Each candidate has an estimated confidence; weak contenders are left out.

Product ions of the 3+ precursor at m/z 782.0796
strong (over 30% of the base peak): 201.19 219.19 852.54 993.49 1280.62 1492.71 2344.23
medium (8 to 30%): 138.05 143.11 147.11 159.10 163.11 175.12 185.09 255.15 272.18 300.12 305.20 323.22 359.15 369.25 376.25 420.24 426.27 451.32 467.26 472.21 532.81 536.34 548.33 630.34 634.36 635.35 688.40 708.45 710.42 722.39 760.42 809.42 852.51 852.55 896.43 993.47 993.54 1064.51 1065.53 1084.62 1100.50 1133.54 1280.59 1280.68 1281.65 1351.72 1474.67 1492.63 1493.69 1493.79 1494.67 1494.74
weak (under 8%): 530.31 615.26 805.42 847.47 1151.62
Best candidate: (+304.21)-K(+304.21)DPN(+0.98)SEAPSSSTYVPR
Match confidence: high, 98%
Formula: C87[13C]14H162N26[15N]2O35
Monoisotopic mass: 2343.2168 Da
Error: +0.1 ppm
Bonds covered: 10 of 15
Fragment assignments:
852.54  b(2)
2344.23  precursor
1492.71  y(14)
993.49  y(9)
1280.62  y(12)
532.81  b(4)++
272.18  y(2)
1351.72  b(7)
635.35  y(5)
722.39  y(6)
175.12  y(1)
1280.68  b(6)
896.43  y(8)
1474.67  y(14)-H2O
255.15  y(2)-NH3
300.12  internal-PN(+0.98)S
809.42  y(7)

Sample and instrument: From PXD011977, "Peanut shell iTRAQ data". Organism(s): Arachis hypogaea. The protease used was trypsin. Spectra from TripleTOF 5600.